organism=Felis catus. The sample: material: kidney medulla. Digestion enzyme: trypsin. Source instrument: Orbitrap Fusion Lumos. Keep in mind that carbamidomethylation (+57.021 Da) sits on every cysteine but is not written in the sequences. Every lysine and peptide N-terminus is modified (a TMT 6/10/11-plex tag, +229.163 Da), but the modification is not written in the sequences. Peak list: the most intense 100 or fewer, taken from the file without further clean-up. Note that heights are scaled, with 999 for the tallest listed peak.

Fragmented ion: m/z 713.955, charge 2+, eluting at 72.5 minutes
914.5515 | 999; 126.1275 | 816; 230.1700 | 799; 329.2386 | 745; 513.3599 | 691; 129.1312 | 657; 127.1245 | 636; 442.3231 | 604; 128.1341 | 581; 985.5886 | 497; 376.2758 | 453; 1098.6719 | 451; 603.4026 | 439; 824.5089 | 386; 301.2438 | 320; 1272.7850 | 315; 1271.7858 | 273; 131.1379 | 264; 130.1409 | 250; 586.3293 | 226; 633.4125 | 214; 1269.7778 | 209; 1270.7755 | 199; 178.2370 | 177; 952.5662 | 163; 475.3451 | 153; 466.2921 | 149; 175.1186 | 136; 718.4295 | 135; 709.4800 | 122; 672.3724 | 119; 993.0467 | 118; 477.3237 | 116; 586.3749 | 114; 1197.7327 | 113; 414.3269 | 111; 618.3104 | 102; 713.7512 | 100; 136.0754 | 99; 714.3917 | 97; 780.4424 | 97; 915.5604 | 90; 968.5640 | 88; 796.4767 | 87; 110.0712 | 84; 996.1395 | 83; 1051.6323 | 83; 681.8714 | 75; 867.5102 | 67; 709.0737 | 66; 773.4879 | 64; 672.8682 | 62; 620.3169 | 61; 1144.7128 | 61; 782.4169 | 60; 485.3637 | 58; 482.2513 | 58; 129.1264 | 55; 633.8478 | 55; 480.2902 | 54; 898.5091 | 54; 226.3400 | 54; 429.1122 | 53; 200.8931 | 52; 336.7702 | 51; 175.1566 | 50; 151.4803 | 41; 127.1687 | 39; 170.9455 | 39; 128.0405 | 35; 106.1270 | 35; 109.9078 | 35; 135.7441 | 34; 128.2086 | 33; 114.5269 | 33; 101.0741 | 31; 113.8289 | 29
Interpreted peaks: 376.28 y1; 475.35 y2; 603.40 y3; 718.43 y4; 914.55 y6; 985.59 y7; 1098.67 y8; 329.24 b1; 442.32 b2; 513.36 b3; 709.48 b5; 824.51 b6; 952.57 b7; 1051.63 b8; 586.37 y3-NH3; 968.56 y7-NH3; 301.24 a1; 414.33 a2; 485.36 a3; 230.17 tag ion; 126.13 reporter ion; 127.12 reporter ion; 128.13 reporter ion; 129.13 reporter ion; 129.13 reporter ion; 130.14 reporter ion; 131.14 reporter ion; 915.56 y6 13C
Proposed sequence: VIAPVDQVK (99%)
Cleavages seen: 7 of 8; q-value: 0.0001; Protein match: Platelet endothelial cell adhesion molecule (PECAM1, A0ABI7ZV61); Residues: 496-504; Neutral mass: 1425.895 Da; Stretches of unproven order: P4-V5